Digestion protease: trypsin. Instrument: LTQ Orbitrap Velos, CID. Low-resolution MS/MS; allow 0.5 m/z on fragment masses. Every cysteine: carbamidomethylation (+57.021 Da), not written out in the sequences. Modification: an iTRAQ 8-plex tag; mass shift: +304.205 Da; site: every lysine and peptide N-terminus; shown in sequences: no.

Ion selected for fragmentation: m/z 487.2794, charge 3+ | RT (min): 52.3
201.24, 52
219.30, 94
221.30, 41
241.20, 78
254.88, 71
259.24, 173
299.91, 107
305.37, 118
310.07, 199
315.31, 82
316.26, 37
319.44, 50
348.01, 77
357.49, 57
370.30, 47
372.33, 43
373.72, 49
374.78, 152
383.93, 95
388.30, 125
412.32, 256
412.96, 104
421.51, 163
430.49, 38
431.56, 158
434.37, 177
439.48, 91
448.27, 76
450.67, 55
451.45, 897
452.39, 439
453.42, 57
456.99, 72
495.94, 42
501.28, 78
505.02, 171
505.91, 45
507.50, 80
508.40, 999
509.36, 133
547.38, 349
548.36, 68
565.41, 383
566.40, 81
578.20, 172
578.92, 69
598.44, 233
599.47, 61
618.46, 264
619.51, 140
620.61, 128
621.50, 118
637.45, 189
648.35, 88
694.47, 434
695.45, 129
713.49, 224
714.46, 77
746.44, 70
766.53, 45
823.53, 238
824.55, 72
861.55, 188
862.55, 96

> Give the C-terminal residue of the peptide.
K (lysine).

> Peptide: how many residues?
Residue count: 7.

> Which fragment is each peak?
y2++ 254.88 | y3++ 319.44 | y4-H2O++ 374.78 | y4++ 383.93 | b4++ 412.32 | y1-NH3 434.37 | y5-H2O++ 439.48 | y5++ 448.27 | y1 451.45 | y6++ 505.02 | y2 508.40 | y2 iso1 509.36 | b2-H2O 547.38 | b2-H2O iso1 548.36 | b2 565.41 | b2 iso1 566.40 | y3 637.45 | b3 694.47 | b3 iso1 695.45 | y4 766.53 | b4 823.53 | b4 iso1 824.55

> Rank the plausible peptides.
FLEEEGK
Assignment confidence: near certain